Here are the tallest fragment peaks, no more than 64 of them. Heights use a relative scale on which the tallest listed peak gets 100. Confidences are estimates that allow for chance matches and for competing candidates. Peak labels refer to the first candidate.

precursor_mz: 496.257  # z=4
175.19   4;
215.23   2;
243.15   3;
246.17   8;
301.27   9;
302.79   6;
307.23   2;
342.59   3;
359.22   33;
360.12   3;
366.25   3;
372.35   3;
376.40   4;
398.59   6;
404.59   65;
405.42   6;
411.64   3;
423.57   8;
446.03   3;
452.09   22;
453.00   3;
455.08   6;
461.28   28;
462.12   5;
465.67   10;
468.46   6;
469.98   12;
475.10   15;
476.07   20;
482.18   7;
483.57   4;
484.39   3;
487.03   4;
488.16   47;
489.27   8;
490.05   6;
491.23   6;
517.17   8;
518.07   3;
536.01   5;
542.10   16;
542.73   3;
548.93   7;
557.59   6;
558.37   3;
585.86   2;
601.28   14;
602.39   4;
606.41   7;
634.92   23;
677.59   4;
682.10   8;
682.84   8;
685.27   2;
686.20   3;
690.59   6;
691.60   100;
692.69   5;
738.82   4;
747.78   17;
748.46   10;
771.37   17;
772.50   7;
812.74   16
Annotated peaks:
- 175.19: y1
- 246.17: y2
- 359.22: y3
- 488.16: y4
- 601.28: y5
- 301.27: y5^2+
- 771.37: y7
- 517.17: y9^2+
- 585.86: y10^2+
- 482.18: b2
- 475.10: b6^2+
- 404.59: b8^3+
- 634.92: b9^2+
- 423.57: b9^3+
- 691.60: b10^2+
- 461.28: b10^3+
- 747.78: b11^2+
- 812.74: b12^2+
- 542.10: b12^3+
- 360.12: y3 iso1
- 489.27: y4 iso1
- 602.39: y5 iso1
- 772.50: y7 iso1
Best hit: [+229.1629]-DHMAQHFN[+0.9840]GLLEIAR (prob. 95%)
Molecular formula: C84[13C]4H137N24[15N]O25S
Calculated mass: 1981.0043 Da
Explained intensity: 66%
Bonds covered: 10 of 14
From protein: Transportin-3 (TNPO3, Q9Y5L0)
Observed mass: 1980.999 Da

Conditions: In terms of species, the sample is from Homo sapiens. The study introduces iDAPT, a combined transposase/peroxidase method that tags DNA and proteins at accessible chromatin, and uses iDAPT-MS to identify proteins bound to open chromatin. It was applied to human leukemia cell lines, including granulocytic differentiation of acute promyelocytic leukemia cells. Conditions are multiplexed by TMT labelling within each run. Sample details: material: nuclear lysate; extract: streptavidin enrichment of biotin-tagged chromatin proteins. Digestion protease: trypsin. The mass spectrometer used was LTQ Orbitrap, with CID as the fragmentation method. Fragment m/z values are accurate only to about 0.5.